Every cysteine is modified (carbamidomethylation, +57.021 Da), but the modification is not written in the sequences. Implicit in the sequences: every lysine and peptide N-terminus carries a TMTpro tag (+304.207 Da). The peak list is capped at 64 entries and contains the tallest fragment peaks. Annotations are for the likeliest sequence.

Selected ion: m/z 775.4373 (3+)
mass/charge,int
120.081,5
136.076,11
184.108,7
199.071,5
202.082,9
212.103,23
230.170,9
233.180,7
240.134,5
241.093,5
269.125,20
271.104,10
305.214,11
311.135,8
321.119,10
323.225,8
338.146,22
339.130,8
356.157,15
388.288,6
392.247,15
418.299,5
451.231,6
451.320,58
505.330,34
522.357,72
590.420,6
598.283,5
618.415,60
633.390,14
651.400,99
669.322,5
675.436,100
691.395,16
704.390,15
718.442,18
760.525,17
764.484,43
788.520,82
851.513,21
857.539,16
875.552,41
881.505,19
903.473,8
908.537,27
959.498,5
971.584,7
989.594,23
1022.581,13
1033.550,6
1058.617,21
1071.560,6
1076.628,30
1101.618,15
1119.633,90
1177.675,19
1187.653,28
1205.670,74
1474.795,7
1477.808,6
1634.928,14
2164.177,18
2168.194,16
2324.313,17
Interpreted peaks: y1 451.320, y2 522.357, y3 651.400, y4 764.484, y5 851.513, y6 908.537, y7 1022.581, y8 1119.633, b1 392.247, b2 505.330, b3 618.415, b4 675.436, b5 788.520, b6 875.552, b7 989.594, b8 1076.628, b9 1205.670, y3-H2O 633.390, y8-H2O 1101.618, b6-H2O 857.539, b7-H2O 971.584, b8-H2O 1058.617, b9-H2O 1187.653, a3 590.420, a5 760.525, a9 1177.675, internal PN-CO 184.108, internal SN 202.082, internal PN 212.103, internal PNG 269.125, internal PNGS 356.157, internal PNGSIE 598.283, intact tag 305.214
Candidate sequences:
- SLLGLSNSEPNGSIEAK - 0.99
Modified residues: only the fixed ones
Theoretical neutral mass: 2323.2880 Da
Precursor mass error: +0.9 ppm
Matched intensity: 79%
Bond coverage: 16 of 16
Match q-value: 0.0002
From protein: Striatin-3 (Strn3, P58405)
Species: Rattus norvegicus
Observed mass: 2323.290 Da

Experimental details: Organism: Rattus norvegicus. Sample details: material: hippocampus; time: aged (70 weeks old at start); tmt mix: ethanol gavage and water gavage rats; fraction: 8. Proteolysis: trypsin. Data acquired on Q Exactive HF.